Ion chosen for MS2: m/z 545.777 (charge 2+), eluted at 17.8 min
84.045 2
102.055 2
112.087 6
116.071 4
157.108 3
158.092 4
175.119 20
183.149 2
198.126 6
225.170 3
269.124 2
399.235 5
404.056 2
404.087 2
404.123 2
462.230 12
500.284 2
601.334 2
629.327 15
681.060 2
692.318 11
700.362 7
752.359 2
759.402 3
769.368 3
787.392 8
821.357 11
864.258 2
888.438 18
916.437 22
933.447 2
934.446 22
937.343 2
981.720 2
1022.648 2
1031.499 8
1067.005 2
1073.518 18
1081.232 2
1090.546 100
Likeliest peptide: RLETEASER (secure)
Modifications: none | Bond coverage: 8 of 8 | Residues whose order the peaks leave open: none
Annotated peaks: imm E-H2O (84.045) | imm E (102.055) | imm R-NH3 (112.087) | y1-H2O (157.108) | y1-NH3 (158.092) | y1 (175.119) | b3 (399.235) | y4 (462.230) | b4 (500.284) | a5 (601.334) | b5 (629.327) | y6 (692.318) | b6 (700.362) | a7 (759.402) | b7 (787.392) | y7 (821.357) | a8 (888.438) | b8 (916.437) | y8 (934.446) | precursor (1090.546)

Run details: Sample from Schistosoma mansoni. Sample conditions: material: esophageal fragment of adult worm; time: adult, 45 days after mouse infection. Proteolysis: trypsin. What were the spectra measured on? Q Exactive HF.